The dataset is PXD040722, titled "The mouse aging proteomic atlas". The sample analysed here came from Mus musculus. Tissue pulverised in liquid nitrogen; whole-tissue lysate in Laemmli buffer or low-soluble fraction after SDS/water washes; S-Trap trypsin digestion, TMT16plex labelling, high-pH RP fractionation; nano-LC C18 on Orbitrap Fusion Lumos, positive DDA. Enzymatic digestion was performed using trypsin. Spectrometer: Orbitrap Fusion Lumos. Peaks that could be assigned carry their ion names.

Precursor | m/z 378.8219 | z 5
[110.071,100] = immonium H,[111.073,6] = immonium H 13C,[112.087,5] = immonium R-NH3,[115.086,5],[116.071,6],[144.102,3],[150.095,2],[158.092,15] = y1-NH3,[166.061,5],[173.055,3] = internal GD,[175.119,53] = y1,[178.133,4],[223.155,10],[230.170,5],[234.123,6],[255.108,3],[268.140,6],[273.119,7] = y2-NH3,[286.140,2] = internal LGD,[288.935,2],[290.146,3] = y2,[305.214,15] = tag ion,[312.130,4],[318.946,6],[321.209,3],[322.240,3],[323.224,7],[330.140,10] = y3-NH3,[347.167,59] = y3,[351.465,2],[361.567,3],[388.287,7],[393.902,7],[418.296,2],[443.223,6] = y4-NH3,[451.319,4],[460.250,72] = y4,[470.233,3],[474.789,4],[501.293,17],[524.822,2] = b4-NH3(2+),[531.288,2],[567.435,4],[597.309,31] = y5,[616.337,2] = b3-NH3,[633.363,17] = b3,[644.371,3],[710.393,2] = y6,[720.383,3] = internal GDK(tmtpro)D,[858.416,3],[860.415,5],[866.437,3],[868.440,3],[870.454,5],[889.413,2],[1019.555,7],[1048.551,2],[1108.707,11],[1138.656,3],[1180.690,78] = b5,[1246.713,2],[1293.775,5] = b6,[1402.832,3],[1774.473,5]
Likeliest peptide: (tmtpro)-RGDK(tmtpro)DLHLGDR (0.99)
Mods: a TMTpro tag on the N-terminus and a TMTpro tag on K4
Elemental formula: C68[13C]14H138N22[15N]4O24
Precursor mass error: +0.1 ppm
Intensity explained: 72%
Backbone bonds with an ion: 7 of 10
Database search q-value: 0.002
Neutral mass: 1889.073 Da